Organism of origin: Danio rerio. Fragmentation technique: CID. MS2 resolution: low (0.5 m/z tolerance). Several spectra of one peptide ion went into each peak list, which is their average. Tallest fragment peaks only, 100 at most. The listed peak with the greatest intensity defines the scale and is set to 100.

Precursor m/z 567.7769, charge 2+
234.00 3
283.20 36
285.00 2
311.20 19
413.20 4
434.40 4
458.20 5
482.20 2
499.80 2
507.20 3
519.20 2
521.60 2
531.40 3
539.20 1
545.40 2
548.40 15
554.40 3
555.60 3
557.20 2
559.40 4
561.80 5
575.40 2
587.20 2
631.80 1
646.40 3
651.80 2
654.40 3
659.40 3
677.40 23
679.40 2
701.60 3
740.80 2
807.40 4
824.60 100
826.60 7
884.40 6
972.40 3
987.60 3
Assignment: FYFENSLSK
Match confidence: 99%
Chemical formula: C54H75N11O16
Theoretical neutral mass: 1133.5393 Da
Explained intensity: 76%
Cleavages seen: 5 of 8
Taxon: Danio rerio
Order not fixed by the main ion series: S6-K9
Matched peaks: 283.20 -> a2 | 311.20 -> b2 | 434.40 -> y4 | 458.20 -> b3 | 531.40 -> y5-NH3 | 548.40 -> y5 | 587.20 -> b4 | 659.40 -> y6-H2O | 677.40 -> y6 | 807.40 -> y7-NH3 | 824.60 -> y7 | 884.40 -> b7-NH3 | 987.60 -> y8